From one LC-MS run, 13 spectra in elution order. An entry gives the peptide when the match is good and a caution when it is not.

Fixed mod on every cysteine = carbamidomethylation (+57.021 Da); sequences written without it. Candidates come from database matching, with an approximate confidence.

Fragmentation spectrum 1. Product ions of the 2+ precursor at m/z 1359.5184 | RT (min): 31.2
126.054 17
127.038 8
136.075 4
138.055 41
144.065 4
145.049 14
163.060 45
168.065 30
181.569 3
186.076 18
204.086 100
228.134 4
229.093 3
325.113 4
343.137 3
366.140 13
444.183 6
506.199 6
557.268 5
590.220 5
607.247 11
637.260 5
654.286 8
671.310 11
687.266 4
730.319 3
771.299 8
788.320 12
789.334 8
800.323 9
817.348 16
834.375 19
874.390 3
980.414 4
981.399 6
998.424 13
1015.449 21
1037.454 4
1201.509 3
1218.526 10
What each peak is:
136.08 imm(Y)
138.06 HexNAc fragment
144.07 HexNAc fragment
168.07 HexNAc-2H2O
186.08 HexNAc-H2O
204.09 HexNAc
228.13 b2
229.09 int(NN)
343.14 int(NNN)
366.14 HexHexNAc
444.18 int(TNNN)
506.20 int(NNNY)
557.27 b5
654.29 b6-NH3
671.31 b6
687.27 y5
771.30 y6-NH3
788.32 y6
817.35 b7-NH3
834.38 b7
1015.45 Y0
1218.53 Y1
Best hit: N(HexNAc2Hex8)ITNNNYY
Chance of being right: 0.90
Chemical formula: C108H168N14O66
Mass error: +0.1 ppm
Explained intensity: 68%
Protein match: Transmembrane protein 106B (TMEM106B, Q9NUM4)
Neutral mass: 2717.022 Da

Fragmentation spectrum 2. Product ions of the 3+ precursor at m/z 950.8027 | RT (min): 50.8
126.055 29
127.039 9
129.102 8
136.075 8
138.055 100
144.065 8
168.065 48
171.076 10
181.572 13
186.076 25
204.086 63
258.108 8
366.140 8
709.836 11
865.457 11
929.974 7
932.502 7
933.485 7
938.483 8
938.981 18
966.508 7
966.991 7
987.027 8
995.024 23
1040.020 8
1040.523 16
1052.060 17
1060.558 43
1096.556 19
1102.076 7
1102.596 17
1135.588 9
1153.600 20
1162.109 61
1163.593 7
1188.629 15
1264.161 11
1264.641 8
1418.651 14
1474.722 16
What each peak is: none
Best hit: none found
Neutral mass: 2849.386 Da

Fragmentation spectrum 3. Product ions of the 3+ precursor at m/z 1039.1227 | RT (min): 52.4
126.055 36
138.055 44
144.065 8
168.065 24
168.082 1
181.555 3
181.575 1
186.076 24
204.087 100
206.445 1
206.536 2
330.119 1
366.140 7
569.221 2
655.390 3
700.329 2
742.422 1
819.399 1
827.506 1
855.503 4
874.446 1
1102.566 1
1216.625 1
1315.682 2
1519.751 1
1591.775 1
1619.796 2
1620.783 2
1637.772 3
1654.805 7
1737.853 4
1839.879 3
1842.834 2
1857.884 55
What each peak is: none
Best hit: unassigned
Neutral mass: 3114.346 Da

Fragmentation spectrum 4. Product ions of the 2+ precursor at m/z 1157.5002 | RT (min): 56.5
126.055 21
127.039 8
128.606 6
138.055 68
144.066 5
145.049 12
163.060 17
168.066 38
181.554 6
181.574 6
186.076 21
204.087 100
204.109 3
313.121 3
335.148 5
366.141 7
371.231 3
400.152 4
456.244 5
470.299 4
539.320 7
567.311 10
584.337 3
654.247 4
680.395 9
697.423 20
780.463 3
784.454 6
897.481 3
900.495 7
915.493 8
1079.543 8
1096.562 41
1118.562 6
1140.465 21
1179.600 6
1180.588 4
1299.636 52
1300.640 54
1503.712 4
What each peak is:
138.06 HexNAc fragment
144.07 HexNAc fragment
168.07 HexNAc-2H2O
186.08 HexNAc-H2O
204.09 HexNAc
313.12 y2
366.14 HexHexNAc
371.23 b3
400.15 y3
456.24 int(EVNI)
470.30 b4
567.31 b5-NH3
584.34 b5
680.40 b6-NH3
697.42 b6
784.45 b7
897.48 b8-H2O
915.49 b8
1096.56 Y0
1299.64 Y1
1300.64 Y1 isotope
Best hit: LKEVN(HexNAc2Hex5)ISMY via the M+1 peak
Chance of being right: 0.90
Chemical formula: C95H157N13O50S
Explained intensity: 75%
Protein match: Lysosome-associated membrane glycoprotein 2 (LAMP2, P13473)
Neutral mass: 2312.986 Da (M+1 peak)

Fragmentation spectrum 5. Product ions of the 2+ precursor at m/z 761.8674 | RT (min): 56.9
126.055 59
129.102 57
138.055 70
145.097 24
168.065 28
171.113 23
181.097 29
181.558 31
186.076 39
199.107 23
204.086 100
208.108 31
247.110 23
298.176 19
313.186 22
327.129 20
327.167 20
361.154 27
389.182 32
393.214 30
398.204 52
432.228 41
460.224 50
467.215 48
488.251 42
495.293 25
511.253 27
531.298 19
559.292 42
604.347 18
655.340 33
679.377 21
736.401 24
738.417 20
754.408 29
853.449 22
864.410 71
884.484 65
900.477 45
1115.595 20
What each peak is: none
Best hit: unidentified
Neutral mass: 1521.720 Da

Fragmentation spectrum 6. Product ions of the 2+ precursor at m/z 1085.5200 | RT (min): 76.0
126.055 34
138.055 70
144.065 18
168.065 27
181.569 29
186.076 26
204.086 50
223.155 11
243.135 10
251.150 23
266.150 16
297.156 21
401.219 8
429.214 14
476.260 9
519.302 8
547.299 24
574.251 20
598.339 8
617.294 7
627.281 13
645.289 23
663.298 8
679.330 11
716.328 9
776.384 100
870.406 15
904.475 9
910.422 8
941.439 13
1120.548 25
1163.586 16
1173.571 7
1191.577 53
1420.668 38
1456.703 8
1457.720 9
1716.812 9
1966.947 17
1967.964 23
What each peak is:
138.06 HexNAc fragment
144.07 HexNAc fragment
168.07 HexNAc-2H2O
186.08 HexNAc-H2O
204.09 HexNAc
223.16 a2
243.14 y2-H2O
251.15 b2
266.15 int(APP)
297.16 int(PQA)
429.21 int(APPY)
476.26 b4
519.30 a5
547.30 b5
574.25 int(PPYTD)
645.29 int(PPYTDA)
679.33 y6
776.38 y7
904.48 b8
1120.55 b10
1163.59 a11
1173.57 b11-H2O
1191.58 b11
1420.67 y13
1716.81 y16
1966.95 Y0
1967.96 Y0 isotope
Best hit: HLPQAPPYTDAPPAYSEL with O-linked sugar of composition HexNAc1 (+203.079 Da) (unlocalised)
Chance of being right: 0.90
Neutral mass: 2169.025 Da

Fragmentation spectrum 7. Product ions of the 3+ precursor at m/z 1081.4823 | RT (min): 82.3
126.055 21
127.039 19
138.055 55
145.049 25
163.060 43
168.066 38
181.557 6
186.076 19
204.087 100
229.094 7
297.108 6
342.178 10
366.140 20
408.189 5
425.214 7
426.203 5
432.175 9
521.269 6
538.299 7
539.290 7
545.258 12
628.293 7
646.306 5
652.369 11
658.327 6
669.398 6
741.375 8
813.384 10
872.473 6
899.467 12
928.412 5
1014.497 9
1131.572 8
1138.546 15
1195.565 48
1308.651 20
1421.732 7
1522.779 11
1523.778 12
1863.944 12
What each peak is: none
Best hit: unassigned
Neutral mass: 3241.425 Da

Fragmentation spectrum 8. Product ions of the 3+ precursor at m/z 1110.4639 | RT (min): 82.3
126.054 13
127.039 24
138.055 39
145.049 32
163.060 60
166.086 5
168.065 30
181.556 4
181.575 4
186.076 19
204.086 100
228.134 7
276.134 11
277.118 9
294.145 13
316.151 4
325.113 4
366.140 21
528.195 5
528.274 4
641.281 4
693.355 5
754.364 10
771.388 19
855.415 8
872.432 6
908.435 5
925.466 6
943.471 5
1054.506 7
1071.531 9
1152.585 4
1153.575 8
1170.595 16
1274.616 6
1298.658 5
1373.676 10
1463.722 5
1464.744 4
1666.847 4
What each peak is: none
Best hit: none found
Neutral mass: 3328.370 Da

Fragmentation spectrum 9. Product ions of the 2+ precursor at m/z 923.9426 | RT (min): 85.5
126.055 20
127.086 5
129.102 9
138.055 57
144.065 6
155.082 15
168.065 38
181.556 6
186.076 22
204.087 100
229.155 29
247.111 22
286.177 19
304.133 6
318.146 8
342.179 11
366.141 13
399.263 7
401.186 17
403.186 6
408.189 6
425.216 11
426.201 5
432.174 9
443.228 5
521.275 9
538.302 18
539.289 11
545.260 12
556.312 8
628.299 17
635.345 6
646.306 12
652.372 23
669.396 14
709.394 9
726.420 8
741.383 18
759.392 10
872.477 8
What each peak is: none
Best hit: no peptide assigned
Neutral mass: 1845.871 Da

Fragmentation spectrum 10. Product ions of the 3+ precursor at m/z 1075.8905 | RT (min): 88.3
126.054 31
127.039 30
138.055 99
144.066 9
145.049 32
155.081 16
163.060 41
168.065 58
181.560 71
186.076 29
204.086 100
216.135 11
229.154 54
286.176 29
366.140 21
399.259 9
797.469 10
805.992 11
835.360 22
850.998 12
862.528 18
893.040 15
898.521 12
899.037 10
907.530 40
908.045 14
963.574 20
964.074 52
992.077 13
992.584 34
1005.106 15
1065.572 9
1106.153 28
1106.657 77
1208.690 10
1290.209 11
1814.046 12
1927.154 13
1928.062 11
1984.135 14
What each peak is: none
Best hit: unidentified
Neutral mass: 3224.650 Da

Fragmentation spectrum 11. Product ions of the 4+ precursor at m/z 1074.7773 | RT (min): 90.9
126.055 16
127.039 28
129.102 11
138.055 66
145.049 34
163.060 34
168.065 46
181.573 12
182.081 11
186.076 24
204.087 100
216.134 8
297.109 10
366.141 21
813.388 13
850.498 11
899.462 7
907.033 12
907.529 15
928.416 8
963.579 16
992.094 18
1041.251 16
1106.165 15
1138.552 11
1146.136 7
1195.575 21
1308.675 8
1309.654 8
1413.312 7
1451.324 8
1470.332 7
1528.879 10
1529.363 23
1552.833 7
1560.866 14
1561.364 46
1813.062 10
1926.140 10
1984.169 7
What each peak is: none
Best hit: unidentified
Neutral mass: 4295.080 Da

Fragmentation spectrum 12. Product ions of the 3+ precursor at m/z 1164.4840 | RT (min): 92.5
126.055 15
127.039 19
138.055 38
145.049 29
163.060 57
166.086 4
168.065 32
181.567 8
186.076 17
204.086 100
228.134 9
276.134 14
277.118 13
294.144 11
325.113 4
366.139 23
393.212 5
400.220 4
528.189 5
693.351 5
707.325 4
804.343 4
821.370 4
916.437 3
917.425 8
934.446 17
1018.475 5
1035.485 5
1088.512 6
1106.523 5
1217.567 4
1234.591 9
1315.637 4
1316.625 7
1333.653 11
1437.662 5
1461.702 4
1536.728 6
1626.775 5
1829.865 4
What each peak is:
138.06 HexNAc fragment
166.09 y1
168.07 HexNAc-2H2O
186.08 HexNAc-H2O
204.09 HexNAc
228.13 int(NI)
276.13 y2-H2O
277.12 y2-NH3
294.14 y2
366.14 HexHexNAc
393.21 y3
400.22 int(NITA)
528.19 Hex2HexNAc
693.35 y6
707.33 b6
804.34 b7-NH3
821.37 b7
916.44 b8-H2O
917.43 b8-NH3
934.45 b8
1018.48 b9-NH3
1035.49 b9
1088.51 b10-H2O
1106.52 b10
1217.57 b11-NH3
1234.59 b11
1315.64 b12-H2O
1316.63 b12-NH3
1333.65 b12
1461.70 b13
1626.78 Y0
1829.87 Y1
Best hit: YSVEVEN(HexNAc2Hex9)ITAQVQF
Chance of being right: 0.90
Chemical formula: C143H227N19O80
Mass error: +0.7 ppm
Explained intensity: 73%
Protein match: Transmembrane protein 106B (TMEM106B, Q9NUM4)
Neutral mass: 3490.430 Da

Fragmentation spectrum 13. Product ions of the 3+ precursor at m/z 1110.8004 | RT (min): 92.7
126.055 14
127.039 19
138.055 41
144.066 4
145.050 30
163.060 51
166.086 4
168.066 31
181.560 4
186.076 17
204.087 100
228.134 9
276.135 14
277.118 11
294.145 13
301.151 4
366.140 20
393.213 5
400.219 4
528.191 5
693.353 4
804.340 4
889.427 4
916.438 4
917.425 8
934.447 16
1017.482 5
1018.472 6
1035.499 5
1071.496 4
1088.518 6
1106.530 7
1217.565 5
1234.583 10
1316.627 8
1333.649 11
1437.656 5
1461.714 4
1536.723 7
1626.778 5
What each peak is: none
Best hit: unassigned
Neutral mass: 3329.379 Da

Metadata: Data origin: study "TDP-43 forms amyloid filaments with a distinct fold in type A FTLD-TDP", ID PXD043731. Sample: Homo sapiens. The proteins had been digested by chymotrypsin. MS/MS on Orbitrap Eclipse, fragmentation by HCD.